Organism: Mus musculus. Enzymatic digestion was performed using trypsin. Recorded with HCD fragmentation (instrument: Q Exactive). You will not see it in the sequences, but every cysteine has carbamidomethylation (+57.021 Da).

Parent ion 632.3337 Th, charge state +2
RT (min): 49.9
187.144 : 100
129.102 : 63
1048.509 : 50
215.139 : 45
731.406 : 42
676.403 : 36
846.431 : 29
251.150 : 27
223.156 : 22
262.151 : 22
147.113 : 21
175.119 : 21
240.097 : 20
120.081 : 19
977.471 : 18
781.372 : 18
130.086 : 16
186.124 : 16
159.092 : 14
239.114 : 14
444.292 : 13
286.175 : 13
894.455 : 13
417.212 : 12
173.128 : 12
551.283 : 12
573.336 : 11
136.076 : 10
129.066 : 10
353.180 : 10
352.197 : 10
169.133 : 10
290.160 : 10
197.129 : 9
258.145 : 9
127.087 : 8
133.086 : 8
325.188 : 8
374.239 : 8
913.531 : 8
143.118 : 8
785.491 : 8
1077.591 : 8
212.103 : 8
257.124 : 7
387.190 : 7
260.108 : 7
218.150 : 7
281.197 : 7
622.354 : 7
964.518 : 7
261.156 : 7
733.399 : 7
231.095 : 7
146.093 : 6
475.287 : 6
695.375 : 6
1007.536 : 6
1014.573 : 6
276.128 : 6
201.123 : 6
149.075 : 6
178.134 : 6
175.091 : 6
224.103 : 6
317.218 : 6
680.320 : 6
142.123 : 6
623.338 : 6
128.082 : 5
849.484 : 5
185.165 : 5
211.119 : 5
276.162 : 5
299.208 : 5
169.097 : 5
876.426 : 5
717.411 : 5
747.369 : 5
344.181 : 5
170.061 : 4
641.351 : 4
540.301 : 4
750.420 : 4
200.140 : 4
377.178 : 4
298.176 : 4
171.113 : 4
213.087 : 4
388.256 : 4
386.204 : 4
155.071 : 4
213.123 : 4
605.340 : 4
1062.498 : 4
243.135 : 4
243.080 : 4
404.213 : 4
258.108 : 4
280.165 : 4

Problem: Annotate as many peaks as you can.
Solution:
120.081 imm F
129.102 y1-H2O
130.086 y1-NH3
147.113 y1
239.114 b2-H2O
240.097 b2-NH3
257.124 b2
258.145 y2-H2O
352.197 b3-H2O
353.180 b3-NH3
386.204 y3-H2O
387.190 y3-NH3
404.213 y3
551.283 y4
680.320 y5
695.375 b6-H2O
781.372 y6
894.455 y7
1007.536 y8

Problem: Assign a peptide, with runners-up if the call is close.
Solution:
1. QQILTEFQEK [secure, 99%]
Further peaks fit a co-eluting peptide: HLTPVTLELGGK (2+), giving b2 251.150, y3 261.156, y4 374.239, y7 717.411, y9 913.531